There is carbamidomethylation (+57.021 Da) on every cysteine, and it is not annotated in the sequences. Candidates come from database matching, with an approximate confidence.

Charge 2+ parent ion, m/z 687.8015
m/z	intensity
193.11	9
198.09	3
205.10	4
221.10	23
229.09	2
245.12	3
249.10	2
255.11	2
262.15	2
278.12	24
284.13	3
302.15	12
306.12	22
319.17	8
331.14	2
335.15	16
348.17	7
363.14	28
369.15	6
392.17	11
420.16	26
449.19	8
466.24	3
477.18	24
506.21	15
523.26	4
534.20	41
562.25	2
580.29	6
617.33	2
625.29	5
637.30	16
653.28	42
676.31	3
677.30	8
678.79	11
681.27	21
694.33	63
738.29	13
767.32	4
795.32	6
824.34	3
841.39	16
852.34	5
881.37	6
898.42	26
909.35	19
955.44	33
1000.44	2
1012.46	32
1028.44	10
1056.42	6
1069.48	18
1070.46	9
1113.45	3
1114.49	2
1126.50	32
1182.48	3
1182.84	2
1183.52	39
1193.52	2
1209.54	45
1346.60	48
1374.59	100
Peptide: GGAHCGPGTGGFGSR, probability 0.65 / something unlisted, probability 0.35
Measured neutral mass: 1373.588 Da
Annotated peaks: 245.12 is y2-NH3, 262.15 is y2, 302.15 is y3-NH3, 319.17 is y3, 466.24 is y4, 523.26 is y5, 580.29 is y6, 678.79 is parent-H2O^2, 767.32 is a9, 795.32 is b9, 824.34 is a10, 852.34 is b10, 881.37 is a11, 909.35 is b11, 1028.44 is a12, 1056.42 is b12, 1113.45 is b13, 1182.48 is b14-H2O, 1374.59 is parent

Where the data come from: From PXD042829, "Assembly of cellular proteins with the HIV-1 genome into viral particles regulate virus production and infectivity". Origin (species): Homo sapiens. Experimental condition: strain: SupT1; material: virion RNA interactome capture eluate (oligo(dT) capture of purified viral particles). Digestion: trypsin. The mass spectrometer was Q Exactive. The software merged each recognised isotope cluster into one peak at charge 1.